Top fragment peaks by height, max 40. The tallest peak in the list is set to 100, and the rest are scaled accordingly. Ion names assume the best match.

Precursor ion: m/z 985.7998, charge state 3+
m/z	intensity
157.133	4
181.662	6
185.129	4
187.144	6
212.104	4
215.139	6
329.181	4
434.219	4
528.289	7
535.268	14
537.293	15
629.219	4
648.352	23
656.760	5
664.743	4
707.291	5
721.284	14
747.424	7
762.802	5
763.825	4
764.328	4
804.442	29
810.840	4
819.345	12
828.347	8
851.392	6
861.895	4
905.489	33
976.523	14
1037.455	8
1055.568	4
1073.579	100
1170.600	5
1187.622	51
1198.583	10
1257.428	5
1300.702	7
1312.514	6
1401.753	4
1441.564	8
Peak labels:
  434.219 y3 +VC[Carbamidomethyl]R
  535.268 y4 +T
  648.352 y5 +L
  747.424 y6 +V
  804.442 y7 +G
  905.489 y8 +T
  976.523 y9 +A
  1073.579 y10 +P
  537.293 y10(2+)
  1187.622 y11 +N
  1300.702 y12 +I
  1401.753 y13 +T
  185.129 b2 +LA
  851.392 b8
  1037.455 b10 +GE
  1312.514 b12 +C[Carbamidomethyl]D
  656.760 b12(2+)
  1441.564 b13 +E
  721.284 b13(2+)
  828.347 b15(2+) +LT
  1055.568 y10-H2O
  528.289 y10-H2O(2+)
  1170.600 y11-NH3
  819.345 b15-H2O(2+)
  157.133 a2
  187.144 internal-LT-CO
  212.104 internal-NP
  215.139 internal-LT
  329.181 internal-TIN
Putative peptide: LADGEEVHGEC[Carbamidomethyl]DELTINPATGVLTVC[Carbamidomethyl]R [0.99]
Modifications: carbamidomethylation on C11 and carbamidomethylation on C26 | Error: +0.9 ppm | Matched intensity: 89% | Observed mass: 2954.378 Da | Order taken from the database: L1-A2, D3-H8, G9-E10, C11-D12, V25-R27

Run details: The analysed material came from Mycobacterium tuberculosis H37Rv. Proteins were digested with trypsin. The experiment used Orbitrap Eclipse as its mass spectrometer.